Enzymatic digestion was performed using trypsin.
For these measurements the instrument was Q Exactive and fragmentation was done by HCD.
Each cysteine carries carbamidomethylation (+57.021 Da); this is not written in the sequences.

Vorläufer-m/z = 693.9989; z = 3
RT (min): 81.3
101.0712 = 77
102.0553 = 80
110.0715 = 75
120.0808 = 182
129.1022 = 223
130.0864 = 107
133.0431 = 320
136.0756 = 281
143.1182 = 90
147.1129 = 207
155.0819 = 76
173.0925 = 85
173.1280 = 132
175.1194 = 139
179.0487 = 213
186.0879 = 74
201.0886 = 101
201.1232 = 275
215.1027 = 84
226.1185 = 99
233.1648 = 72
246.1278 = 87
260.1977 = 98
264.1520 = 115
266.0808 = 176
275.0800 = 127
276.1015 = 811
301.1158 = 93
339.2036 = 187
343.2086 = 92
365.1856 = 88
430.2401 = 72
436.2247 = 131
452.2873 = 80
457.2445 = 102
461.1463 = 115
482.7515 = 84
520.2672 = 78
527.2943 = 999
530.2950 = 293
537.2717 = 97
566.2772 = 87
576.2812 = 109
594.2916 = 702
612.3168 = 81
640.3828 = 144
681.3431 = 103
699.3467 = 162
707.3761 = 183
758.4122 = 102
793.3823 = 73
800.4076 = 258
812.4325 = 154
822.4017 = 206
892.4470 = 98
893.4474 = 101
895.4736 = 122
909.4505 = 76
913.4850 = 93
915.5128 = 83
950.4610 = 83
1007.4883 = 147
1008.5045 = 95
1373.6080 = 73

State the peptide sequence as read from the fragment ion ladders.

From precursor m/z 693.9989 and charge 3+, the neutral mass comes to 2078.975 Da.

The y ladder begins at 19.018 (water plus a proton) and is read from the C-terminus:
y1 147.1129: +128.0951 = K
y3 365.1856: +218.0727 = a gap consistent with A + M(+15.99), or M + S
y4 436.2247: +71.0391 = A
y5 537.2717: +101.0470 = T
y6 594.2916: +57.0199 = G
y7 707.3761: +113.0845 = L/I
y8 822.4017: +115.0256 = D
y9 893.4474: +71.0457 = A
y10 950.4610: +57.0136 = G
y11 1007.4883: +57.0273 = G
Subtract the last y ion from the whole peptide (MH+): 1072.49 = an unread stretch

b fragments, read from the N-terminus, starting with one proton (1.007):
b? 339.2036: +338.1963 = an unread stretch
b? 452.2873: +113.0837 = L/I
b? 612.3168: +160.0295 = C(+57.02)
b? 699.3467: +87.0299 = S
b? 812.4325: +113.0858 = L/I
b? 913.4850: +101.0525 = T
b? 1373.6080: +460.1230 = an unread stretch

Joining the ladders at b 913.4850 and y 1007.4883: 160.02 = C(+57.02)

So far the sequence reads <338.1963>LCSLTCGGADLGTA<218.0727>K, with masses in place of the unread parts. Leu and Ile weigh the same, so both are written L.

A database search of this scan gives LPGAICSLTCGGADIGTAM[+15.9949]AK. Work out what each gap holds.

LPGA accounts for the 338.1963 gap (calc. 338.195).
M[+15.9949]A accounts for the 218.0727 gap (calc. 218.073).
Its calculated mass is 2078.980 Da, and the precursor gives 2078.975.

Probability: 99%
Matched peaks: 594.29 is y6, 133.04 is imm. C(cam), 530.30 is y6-CH4SO, 201.12 is y2-NH3, 129.10 is y1-H2O, 147.11 is y1, 822.40 is y8, 339.20 is b4, 707.38 is y7, 699.35 is b7, 812.43 is b8, 1007.49 is y11, 436.22 is y4, 275.08 is CGG internal, 895.47 is b9-H2O, 576.28 is y6-H2O, 130.09 is y1-NH3, 681.34 is b7-H2O, 893.45 is y9, 226.12 is PGA internal, 537.27 is y5, 301.12 is GGAD internal, 913.49 is b9, 365.19 is y3, 950.46 is y10, 612.32 is b6, 452.29 is b5, 186.09 is GGA internal, 1373.61 is b14